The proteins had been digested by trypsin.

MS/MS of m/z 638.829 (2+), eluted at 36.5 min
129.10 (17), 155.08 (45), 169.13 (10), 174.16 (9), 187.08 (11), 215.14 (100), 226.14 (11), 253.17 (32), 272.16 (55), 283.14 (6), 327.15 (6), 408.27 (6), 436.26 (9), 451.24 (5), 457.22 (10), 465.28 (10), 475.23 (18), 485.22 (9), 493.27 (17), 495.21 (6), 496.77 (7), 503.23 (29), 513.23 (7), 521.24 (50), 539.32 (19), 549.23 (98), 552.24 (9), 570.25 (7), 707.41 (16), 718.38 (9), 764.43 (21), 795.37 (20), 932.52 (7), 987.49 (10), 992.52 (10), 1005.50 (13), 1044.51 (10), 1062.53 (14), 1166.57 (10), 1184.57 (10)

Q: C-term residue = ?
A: V, valine.

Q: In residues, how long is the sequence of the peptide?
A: Length: 15 residues.

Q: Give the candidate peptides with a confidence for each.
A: GETGPAGPAGPIGPV
Est. probability: 99%

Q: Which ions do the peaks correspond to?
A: 215.14 = y2+ | 272.16 = y3+ | 539.32 = y6+ | 707.41 = y8+ | 764.43 = y9+ | 932.52 = y11+ | 513.23 = b6+ | 570.25 = b7+ | 795.37 = b10+ | 1005.50 = b12+ | 1062.53 = b13+ | 495.21 = b6-H2O+ | 552.24 = b7-H2O+ | 987.49 = b12-H2O+ | 1044.51 = b13-H2O+ | 155.08 = internal GP | 283.14 = internal GPAG | 436.26 = internal PAGPI | 493.27 = internal PAGPIG

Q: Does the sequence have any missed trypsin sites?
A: There are none.

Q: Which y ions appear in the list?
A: y2, y3, y6, y8, y9 and y11.

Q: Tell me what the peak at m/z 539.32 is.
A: You are looking at y6+ at m/z 539.32, which corresponds to the last 6 residues (GPIGPV), charge 1+.